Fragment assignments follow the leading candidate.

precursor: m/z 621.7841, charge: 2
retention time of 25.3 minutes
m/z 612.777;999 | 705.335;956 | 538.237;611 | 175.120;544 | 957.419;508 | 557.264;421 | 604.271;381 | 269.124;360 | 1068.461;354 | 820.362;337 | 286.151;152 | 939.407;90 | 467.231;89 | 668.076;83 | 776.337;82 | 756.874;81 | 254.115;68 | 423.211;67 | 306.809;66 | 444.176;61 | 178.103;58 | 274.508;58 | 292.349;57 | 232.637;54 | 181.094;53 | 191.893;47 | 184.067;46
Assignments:
m/z 175.120: y1
m/z 269.124: b2-NH3
m/z 286.151: b2
m/z 423.211: b3
m/z 467.231: y3
m/z 538.237: b4
m/z 557.264: y8++
m/z 612.777: precursor-H2O++
m/z 705.335: y5
m/z 776.337: b6
m/z 820.362: y6
m/z 939.407: b7
m/z 957.419: y7
m/z 1068.461: b8
Ranking:
#1 ERHDTHYER - 0.99
Mass error: -0.1 ppm | Bonds covered: 7 of 8 | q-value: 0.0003

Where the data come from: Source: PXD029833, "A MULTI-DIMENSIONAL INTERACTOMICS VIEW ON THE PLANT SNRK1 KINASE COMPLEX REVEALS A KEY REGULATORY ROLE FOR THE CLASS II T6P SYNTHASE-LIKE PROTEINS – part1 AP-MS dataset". Species of origin: Arabidopsis thaliana. Proteins were proteolysed with trypsin.